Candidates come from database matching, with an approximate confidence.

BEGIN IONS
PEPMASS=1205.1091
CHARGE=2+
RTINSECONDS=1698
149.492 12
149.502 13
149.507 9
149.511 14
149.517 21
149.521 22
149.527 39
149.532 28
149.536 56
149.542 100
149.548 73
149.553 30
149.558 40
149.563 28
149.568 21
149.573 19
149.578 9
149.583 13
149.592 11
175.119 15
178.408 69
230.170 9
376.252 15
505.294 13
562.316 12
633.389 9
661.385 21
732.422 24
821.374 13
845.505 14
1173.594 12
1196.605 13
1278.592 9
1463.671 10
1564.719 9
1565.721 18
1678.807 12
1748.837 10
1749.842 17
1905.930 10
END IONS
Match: (+304.21)-AEGVALTNATGAVESTSQAGDR
ID confidence: fairly confident, 90%
Runners-up: -
Mods: a TMTpro tag on the N-terminus; Formula: C92[13C]7H166N28[15N]2O39; Monoisotopic mass: 2408.2104 Da; Precursor error: -2.8 ppm; Explained intensity: 23%
What each peak is: b(5) at 732.42, b(4) at 661.39, y(18) M+1 at 1749.84, y(1) at 175.12, b(1) at 376.25, b(6) at 845.51, b(2) at 505.29, y(8) at 821.37, p-NH3++ at 1196.61, b(3) at 562.32, y(15) at 1463.67, y(18) at 1748.84, y(16) at 1564.72, a(4) at 633.39, y(13) at 1278.59

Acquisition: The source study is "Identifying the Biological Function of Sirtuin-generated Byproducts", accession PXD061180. This sample is of Homo sapiens origin. Conditions of this sample: strain: HCT116; material: cell lysate; extract: soluble fraction after 48-58 °C heat gradient; multiplexed treatments: water control, O-acetyl-ADP-ribose, ADP-ribose, nicotinamide, NAD, AMP (1 mM each). Digestion of the proteins employed trypsin. MS/MS on Orbitrap Fusion Lumos, fragmentation by HCD.